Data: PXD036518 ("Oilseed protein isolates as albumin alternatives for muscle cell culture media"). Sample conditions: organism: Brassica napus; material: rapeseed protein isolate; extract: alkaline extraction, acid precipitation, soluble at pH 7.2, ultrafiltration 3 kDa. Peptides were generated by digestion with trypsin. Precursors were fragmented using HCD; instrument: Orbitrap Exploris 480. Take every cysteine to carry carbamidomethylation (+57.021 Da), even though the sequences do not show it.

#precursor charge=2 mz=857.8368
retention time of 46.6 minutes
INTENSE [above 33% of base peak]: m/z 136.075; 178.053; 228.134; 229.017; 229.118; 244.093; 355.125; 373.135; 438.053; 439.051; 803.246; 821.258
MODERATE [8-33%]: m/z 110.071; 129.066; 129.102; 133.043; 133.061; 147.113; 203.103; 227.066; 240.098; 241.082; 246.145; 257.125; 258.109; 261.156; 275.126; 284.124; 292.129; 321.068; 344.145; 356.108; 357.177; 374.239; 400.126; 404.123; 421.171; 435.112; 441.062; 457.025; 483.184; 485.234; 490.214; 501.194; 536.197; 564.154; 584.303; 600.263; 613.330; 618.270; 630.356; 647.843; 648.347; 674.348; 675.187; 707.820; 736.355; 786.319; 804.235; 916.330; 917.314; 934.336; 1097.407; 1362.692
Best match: EQCCNELYQEDQV (confidence 0.99)
Error: -1.2 ppm | Explained intensity: 48% | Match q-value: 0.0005
Ion assignments: y2 at 246.145; y4 at 490.214; y5 at 618.270; b2 at 258.109; b6 at 821.258; b7 at 934.336; b8 at 1097.407; y2-18 at 228.134; y2-17 at 229.118; y3-17 at 344.145; y5-18 at 600.263; b2-18 at 240.098; b2-17 at 241.082; b3-18 at 400.126; b5-17 at 675.187; b6-18 at 803.246; b6-17 at 804.235; b7-18 at 916.330; b7-17 at 917.314; internal QED-18 at 355.125; internal NEL at 357.177; internal QED at 373.135; internal CNE at 404.123; internal YQE at 421.171; internal CCN at 435.112; internal QEDQ at 501.194; internal YQED at 536.197; internal CCNE at 564.154; Imm-C(cam) at 133.043; Imm-Y at 136.075